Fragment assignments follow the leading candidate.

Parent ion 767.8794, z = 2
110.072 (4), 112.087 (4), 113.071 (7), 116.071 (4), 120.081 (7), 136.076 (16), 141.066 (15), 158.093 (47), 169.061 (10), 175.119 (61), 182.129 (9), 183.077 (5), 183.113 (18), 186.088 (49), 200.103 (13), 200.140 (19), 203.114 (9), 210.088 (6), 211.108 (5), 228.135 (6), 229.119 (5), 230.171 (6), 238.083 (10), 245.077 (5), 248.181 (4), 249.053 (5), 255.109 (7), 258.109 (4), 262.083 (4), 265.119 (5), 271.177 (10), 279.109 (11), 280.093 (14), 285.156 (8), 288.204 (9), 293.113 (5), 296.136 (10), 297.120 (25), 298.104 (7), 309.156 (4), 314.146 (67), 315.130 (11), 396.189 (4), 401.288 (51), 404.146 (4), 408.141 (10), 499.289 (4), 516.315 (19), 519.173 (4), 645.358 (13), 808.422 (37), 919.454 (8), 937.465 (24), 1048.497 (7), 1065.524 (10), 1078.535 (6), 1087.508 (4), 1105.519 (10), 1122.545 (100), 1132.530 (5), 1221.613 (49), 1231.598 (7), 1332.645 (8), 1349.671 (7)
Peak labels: y1 +R = 175.119, y2 +L = 288.204, y3 +L = 401.288, y4 +D = 516.315, y5 +E = 645.358, y6 +Y = 808.422, y7 +E = 937.465, y8 +Q = 1065.524, y9 +G = 1122.545, y10 +V = 1221.613, y11 +Q = 1349.671, b2 +NA = 186.088, b3 +Q = 314.146, y2-NH3 = 271.177, y4-NH3 = 499.289, y7-H2O = 919.454, y8-NH3 = 1048.497, y9-NH3 = 1105.519, y11-NH3 = 1332.645, b2-NH3 = 169.061, b3-H2O = 296.136, b3-NH3 = 297.120, b4-NH3 = 396.189, a2 = 158.093, int. AQ = 200.103, int. QV-CO = 200.140, int. QV = 228.135, int. DL = 229.119, int. ED = 245.077, int. QE = 258.109, int. EY-CO = 265.119, int. QVG = 285.156, int. EY = 293.113, int. GQE = 315.130, int. YED = 408.141, imm R-NH3 = 112.087, imm Y = 136.076
Best match: NAQVGQEYEDLLR, 0.99
Mods: none
Bonds covered: 11 of 12

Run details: The sample was prepared from Drosophila melanogaster. Experimental condition: extract: iPOND streptavidin pull-down of EdU-labelled nascent chromatin; multiplexed conditions: EdU pulse and thymidine chase replicates. Cleaved with trypsin. Fragmentation: HCD.